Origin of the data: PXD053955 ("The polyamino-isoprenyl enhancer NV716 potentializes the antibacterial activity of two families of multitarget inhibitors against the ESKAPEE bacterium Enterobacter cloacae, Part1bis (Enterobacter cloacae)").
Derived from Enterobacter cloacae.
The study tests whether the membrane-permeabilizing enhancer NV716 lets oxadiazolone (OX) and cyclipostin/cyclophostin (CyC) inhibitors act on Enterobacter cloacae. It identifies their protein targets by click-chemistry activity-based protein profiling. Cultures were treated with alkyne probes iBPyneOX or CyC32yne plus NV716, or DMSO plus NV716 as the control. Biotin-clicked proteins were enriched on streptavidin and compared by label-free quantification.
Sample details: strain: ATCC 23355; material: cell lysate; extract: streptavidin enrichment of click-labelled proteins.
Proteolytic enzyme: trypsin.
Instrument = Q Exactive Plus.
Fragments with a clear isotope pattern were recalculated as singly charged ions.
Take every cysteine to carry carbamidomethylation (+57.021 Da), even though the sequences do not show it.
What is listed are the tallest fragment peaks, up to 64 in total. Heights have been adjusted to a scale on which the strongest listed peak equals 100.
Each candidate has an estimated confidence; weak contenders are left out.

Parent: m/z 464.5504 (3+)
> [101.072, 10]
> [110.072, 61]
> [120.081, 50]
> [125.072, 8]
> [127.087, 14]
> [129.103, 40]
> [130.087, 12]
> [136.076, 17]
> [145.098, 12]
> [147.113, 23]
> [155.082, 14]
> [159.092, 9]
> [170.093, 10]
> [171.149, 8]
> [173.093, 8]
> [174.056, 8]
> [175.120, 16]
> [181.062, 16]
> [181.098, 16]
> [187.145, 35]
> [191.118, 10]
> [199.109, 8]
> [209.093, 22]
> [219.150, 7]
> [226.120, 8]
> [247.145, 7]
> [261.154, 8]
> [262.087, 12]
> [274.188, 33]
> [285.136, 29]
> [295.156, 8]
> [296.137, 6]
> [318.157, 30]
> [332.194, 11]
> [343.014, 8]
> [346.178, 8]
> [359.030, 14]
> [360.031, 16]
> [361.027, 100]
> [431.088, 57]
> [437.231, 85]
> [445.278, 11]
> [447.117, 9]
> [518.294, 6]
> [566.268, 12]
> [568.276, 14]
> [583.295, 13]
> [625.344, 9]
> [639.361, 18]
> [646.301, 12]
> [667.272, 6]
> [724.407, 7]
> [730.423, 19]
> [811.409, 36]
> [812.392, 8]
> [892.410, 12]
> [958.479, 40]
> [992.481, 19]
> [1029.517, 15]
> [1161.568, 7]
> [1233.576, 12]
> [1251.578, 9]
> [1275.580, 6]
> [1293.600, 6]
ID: NM(+15.99)TAFGN(+0.98)GHIANK
Estimated confidence: firm, 98%
Modified residues: oxidation on M2 and deamidation on N7
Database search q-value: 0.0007
From protein: Porin OmpC (ompC, A0A7H8UHN8)
Protein positions: 255-267
Observed mass: 1390.629 Da
Stretches of unproven order: N1-M2, G6-N7, G8-H9
Explained peaks:
mz,ion
110.07,imm(H)
120.08,imm(F)
958.48,y_9
129.10,y_1-H2O
811.41,y_8
147.11,y_1
639.36,y_6
1029.52,y_10
130.09,y_1-NH3
262.09,b_2
445.28,y_4
332.19,y_3
261.15,y_2